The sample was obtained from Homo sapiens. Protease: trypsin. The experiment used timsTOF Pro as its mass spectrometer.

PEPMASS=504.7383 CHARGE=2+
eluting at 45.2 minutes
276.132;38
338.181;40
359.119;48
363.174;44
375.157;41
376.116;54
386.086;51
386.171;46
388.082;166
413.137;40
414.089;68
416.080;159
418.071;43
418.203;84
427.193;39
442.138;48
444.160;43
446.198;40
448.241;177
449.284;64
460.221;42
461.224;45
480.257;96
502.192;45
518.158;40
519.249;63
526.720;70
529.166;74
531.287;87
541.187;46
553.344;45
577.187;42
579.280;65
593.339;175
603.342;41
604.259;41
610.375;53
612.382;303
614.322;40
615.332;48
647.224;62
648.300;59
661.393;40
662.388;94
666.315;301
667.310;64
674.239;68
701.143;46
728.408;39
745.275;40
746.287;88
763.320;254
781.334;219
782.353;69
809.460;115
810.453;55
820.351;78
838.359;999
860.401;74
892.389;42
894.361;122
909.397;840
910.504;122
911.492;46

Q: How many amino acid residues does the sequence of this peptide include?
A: 10 residues.

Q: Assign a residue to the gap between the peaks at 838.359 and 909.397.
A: A residue mass of 71.037, that of alanine (A), matches the observed gap of 71.038.

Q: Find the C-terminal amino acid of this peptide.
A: The residue is lysine (K).

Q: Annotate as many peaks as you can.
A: 448.241 y4, 579.280 y5, 666.315 y6, 781.334 y7, 838.359 y8, 909.397 y9, 648.300 y6-H2O, 763.320 y7-H2O, 820.351 y8-H2O, 446.198 y9-H2O++, 745.275 b8-H2O

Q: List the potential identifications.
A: VAGDSMDSVK
Posterior probability: 99%

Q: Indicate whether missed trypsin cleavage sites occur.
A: No.